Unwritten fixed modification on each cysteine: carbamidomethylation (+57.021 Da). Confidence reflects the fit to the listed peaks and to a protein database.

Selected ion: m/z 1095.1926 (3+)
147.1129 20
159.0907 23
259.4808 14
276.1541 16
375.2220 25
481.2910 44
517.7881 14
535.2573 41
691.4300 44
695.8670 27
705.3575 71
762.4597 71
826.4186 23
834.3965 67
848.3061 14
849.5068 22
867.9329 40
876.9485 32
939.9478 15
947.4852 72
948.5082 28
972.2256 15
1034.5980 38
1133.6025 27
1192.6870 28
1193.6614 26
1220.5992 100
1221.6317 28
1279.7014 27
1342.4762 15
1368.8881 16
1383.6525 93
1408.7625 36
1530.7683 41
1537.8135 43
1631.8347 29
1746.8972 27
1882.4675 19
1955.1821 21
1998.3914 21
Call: RPLNPLASGQGTSEENTFYSWLEGLCVEK selected as M+1
Probability: 85%
Runners-up: something else (15%)
Explained intensity: 59% | Protein's organism: Homo sapiens | Order taken from the database: R1-N4, P5-L6, G9-Q10, G11-N16, T17-F18, S20-W21, G24-L25
Assignments:
- y1, 147.1129
- y2, 276.1541
- y3, 375.2220
- y4, 535.2573
- y6, 705.3575
- y7, 834.3965
- y8, 947.4852
- y10, 1220.5992
- y11, 1383.6525
- b4, 481.2910
- b6, 691.4300
- b7, 762.4597
- b8, 849.5068
- b10^2+, 517.7881
- b16^2+, 826.4186
- b14-H2O^2+, 695.8670
- b17-H2O^2+, 867.9329
- Imm-W, 159.0907

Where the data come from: The biological source of the sample is Homo sapiens. Cleaved with trypsin. Dissociation method: HCD.